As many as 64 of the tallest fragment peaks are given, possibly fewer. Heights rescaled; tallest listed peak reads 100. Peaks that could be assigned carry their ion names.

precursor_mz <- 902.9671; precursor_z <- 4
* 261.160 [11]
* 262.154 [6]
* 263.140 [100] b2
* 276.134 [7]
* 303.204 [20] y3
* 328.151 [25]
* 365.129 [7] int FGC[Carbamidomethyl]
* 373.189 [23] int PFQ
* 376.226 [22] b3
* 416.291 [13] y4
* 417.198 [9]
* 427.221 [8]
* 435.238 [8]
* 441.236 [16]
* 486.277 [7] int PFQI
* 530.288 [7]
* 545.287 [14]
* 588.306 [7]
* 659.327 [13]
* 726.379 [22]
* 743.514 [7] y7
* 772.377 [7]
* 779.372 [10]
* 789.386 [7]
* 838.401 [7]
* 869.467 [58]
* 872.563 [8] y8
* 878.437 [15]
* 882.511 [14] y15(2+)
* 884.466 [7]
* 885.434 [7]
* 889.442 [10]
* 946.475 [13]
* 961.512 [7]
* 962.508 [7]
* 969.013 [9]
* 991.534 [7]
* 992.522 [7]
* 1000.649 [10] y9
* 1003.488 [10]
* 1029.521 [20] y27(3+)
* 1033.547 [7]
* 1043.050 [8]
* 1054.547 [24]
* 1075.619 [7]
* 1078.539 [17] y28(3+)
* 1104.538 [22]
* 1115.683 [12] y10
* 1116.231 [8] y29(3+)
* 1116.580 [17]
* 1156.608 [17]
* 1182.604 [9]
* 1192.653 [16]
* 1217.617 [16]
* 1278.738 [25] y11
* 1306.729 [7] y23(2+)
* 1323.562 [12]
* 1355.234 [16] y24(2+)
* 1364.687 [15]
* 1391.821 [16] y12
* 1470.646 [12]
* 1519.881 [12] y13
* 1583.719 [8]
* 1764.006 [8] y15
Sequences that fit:
  YVLFGC[Carbamidomethyl]C[Carbamidomethyl]PPTHQASINPFQIYDKELTIIGVK (probable, 90%)
Elemental formula: C166H254N40O46S2
Theoretical neutral mass: 3607.8207 Da
Mass error: +5.1 ppm
Share of listed intensity explained: 41%
Bonds covered: 15 of 30
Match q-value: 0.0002
Protein match: Zinc-containing alcohol dehydrogenase (732960, Q1HPY0)
Species: Bombyx mori
Neutral mass: 3607.839 Da

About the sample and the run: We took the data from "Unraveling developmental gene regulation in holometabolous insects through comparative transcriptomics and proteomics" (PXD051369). Species: Bombyx mori. The sample: material: whole animal; time: pupa, day 3 post-pupation; stage: pupa. For digestion, trypsin was used. The mass spectrometer used was Orbitrap Exploris 480, with HCD as the fragmentation method.